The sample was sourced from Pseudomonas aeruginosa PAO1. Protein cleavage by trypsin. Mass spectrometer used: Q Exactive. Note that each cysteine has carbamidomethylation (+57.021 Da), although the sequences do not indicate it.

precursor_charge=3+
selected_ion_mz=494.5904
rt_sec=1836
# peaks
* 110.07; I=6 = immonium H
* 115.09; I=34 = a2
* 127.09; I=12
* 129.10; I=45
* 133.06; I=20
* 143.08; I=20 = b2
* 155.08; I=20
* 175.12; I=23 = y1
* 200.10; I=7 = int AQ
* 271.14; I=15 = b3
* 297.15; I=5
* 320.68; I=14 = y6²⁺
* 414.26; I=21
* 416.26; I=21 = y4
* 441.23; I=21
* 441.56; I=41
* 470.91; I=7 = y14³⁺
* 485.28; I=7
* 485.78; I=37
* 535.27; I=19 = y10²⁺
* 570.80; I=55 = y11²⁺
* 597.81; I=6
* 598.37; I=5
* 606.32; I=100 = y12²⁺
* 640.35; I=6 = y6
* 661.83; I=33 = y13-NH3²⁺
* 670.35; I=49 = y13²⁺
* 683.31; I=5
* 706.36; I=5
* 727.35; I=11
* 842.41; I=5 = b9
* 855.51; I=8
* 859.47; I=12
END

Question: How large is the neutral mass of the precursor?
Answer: Evaluating 3 × (m/z − 1.00728) gives 1480.749 Da.

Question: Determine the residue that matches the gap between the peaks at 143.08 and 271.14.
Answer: The two peaks differ by 128.06; this matches glutamine (Q), residue mass 128.06.

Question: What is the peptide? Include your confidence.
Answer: AAQAAGRTDSHGAIR
How sure: almost certain